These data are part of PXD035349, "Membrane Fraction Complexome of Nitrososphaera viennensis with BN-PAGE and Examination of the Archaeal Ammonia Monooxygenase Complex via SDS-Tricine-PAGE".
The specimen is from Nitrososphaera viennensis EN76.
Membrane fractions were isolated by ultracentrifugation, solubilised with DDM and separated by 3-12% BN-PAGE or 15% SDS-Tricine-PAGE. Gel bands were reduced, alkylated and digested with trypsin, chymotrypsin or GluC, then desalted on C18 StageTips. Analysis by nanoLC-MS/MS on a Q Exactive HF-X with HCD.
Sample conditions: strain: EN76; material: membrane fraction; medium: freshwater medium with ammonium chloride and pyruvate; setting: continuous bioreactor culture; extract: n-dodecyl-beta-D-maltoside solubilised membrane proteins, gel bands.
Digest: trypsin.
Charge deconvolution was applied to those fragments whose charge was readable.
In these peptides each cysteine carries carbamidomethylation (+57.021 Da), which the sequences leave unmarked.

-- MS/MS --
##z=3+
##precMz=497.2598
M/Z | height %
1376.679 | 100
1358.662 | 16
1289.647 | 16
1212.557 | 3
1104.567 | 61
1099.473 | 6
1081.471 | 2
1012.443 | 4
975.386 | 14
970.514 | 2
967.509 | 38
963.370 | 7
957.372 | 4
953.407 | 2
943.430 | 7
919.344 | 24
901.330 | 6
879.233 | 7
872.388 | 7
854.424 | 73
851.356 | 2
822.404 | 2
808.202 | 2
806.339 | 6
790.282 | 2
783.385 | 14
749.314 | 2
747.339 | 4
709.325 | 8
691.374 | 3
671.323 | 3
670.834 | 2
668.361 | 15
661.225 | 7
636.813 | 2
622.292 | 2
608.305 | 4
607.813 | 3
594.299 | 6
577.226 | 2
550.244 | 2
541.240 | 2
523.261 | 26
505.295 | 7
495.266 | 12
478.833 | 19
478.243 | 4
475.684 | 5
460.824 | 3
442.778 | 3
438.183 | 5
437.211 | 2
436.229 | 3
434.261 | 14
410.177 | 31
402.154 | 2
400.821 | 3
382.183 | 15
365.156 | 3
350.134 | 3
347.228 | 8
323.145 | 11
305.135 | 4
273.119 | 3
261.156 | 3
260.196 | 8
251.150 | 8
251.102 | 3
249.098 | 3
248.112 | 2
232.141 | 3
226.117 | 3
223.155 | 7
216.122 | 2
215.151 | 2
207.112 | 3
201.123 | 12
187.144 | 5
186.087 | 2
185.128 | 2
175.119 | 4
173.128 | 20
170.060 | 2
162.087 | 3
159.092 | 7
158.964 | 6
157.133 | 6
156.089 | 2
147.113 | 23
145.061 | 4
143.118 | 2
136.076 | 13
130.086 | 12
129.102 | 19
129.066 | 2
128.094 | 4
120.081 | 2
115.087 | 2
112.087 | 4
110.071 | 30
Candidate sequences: {"ISGQHIADYASSLK": "99%"}
Modifications: none
Monoisotopic mass: 1488.7573 Da
Intensity explained: 69%
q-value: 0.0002
Species: Nitrososphaera viennensis
Precursor neutral mass: 1488.758 Da
Peak labels:
- 110.071: Imm-H
- 129.102: y1-H2O
- 130.086: y1-NH3
- 136.076: Imm-Y
- 145.061: internal SG
- 147.113: y1
- 157.133: internal IA-CO
- 173.128: a2
- 185.128: internal IA
- 186.087: internal GQ
- 201.123: b2
- 223.155: internal HI-CO
- 251.150: internal HI
- 260.196: y2
- 273.119: internal SGQ
- 323.145: internal GQH
- 347.228: y3
- 350.134: internal ADY
- 410.177: internal SGQH
- 434.261: y4
- 436.229: internal GQHI
- 437.211: internal HIAD
- 495.266: a5
- 505.295: y5
- 523.261: b5
- 607.813: y11-H2O(2+)
- 608.305: y11-NH3(2+)
- 636.813: y12-NH3(2+)
- 668.361: y6
- 783.385: y7
- 822.404: b8
- 854.424: y8
- 967.509: y9
- 1104.567: y10
- 1212.557: b12-H2O
- 1289.647: y12
- 1358.662: y13-H2O
- 1376.679: y13